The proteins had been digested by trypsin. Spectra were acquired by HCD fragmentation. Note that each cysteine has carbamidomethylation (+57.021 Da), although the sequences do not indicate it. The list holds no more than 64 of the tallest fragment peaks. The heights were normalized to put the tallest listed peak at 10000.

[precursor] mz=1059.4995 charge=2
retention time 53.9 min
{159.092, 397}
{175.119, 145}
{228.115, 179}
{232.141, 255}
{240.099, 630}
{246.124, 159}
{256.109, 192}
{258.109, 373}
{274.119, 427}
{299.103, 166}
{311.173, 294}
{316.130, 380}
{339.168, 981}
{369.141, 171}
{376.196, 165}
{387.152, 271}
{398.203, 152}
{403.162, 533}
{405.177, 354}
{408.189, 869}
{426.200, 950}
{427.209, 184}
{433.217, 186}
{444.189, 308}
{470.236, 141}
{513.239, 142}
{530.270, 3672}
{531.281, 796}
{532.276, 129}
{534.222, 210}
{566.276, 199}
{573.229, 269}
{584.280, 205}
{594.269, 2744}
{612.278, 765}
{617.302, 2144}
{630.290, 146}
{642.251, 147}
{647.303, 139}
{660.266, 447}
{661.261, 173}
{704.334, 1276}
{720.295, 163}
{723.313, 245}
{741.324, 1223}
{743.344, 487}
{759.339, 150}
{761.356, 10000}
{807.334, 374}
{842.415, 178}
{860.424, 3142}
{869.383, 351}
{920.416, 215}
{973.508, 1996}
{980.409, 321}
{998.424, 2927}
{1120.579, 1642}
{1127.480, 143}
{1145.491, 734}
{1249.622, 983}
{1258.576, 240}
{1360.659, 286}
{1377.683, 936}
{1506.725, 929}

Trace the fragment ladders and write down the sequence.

The precursor's neutral mass is 2116.984 Da, given m/z 1059.4995 and charge 2+.

y series from the C-terminal end, starting value H2O + H+ (19.018):
y1 175.119: +156.101 = R
y2 232.141: +57.022 = G
y4 376.196: +144.055 = possibly G + S
y5 433.217: +57.021 = G
y6 530.270: +97.053 = P
y7 617.302: +87.032 = S
y8 704.334: +87.032 = S
y9 761.356: +57.022 = G
y10 860.424: +99.068 = V
y11 973.508: +113.084 = L/I
y12 1120.579: +147.071 = F
y13 1249.622: +129.043 = E
y14 1377.683: +128.061 = Q
y15 1506.725: +129.042 = E
End of the y ladder to MH+: 611.27 = an unread stretch

b series | from N-terminus | start H+ (1.007):
b? 240.099: +239.092 = an unread stretch
b? 339.168: +99.069 = V
b? 426.200: +87.032 = S
b? 612.278: +186.078 = W
b? 741.324: +129.046 = E
b? 869.383: +128.059 = Q
b? 998.424: +129.041 = E
b? 1145.491: +147.067 = F
b? 1258.576: +113.085 = L/I

Partial sequence: (239.092 Da)VSWEQEFLVGSSPG(144.055 Da)GR. Each L may be isoleucine.

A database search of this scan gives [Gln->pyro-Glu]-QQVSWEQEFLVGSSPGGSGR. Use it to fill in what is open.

The gap of 239.092 is [Gln->pyro-Glu]-QQ, calculated 239.091.
The gap of 144.055 is GS, calculated 144.053.
Peptide mass: 2116.981 Da (calculated).

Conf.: firm
Fragment ions:
m/z 761.36: y9
m/z 530.27: y6
m/z 860.42: y10
m/z 998.42: b8
m/z 594.27: b5-H2O
m/z 617.30: y7
m/z 973.51: y11
m/z 1120.58: y12
m/z 704.33: y8
m/z 741.32: b6
m/z 1249.62: y13
m/z 339.17: b3
m/z 426.20: b4
m/z 1377.68: y14
m/z 1506.73: y15
m/z 408.19: b4-H2O
m/z 612.28: b5
m/z 1145.49: b9
m/z 240.10: b2
m/z 403.16: int(SWE)
m/z 743.34: y9-H2O
m/z 274.12: int(SW)
m/z 159.09: imm W
m/z 316.13: int(WE)
m/z 258.11: int(EQ)
m/z 405.18: int(QEF)
m/z 869.38: b7
m/z 980.41: b8-H2O
m/z 444.19: int(WEQ)
m/z 311.17: a3
m/z 1360.66: y14-NH3
m/z 387.15: int(EQE)
m/z 573.23: int(WEQE)
m/z 232.14: y2
m/z 723.31: b6-H2O
m/z 1258.58: b10
m/z 534.22: int(EQEF)
m/z 584.28: a5
m/z 256.11: int(SW-H2O)
m/z 433.22: y5
m/z 842.42: y10-H2O
m/z 369.14: int(EQE-H2O)
m/z 376.20: y4
m/z 246.12: int(SW-CO)
m/z 398.20: a4
m/z 175.12: y1
m/z 1127.48: b9-H2O
m/z 513.24: y6-NH3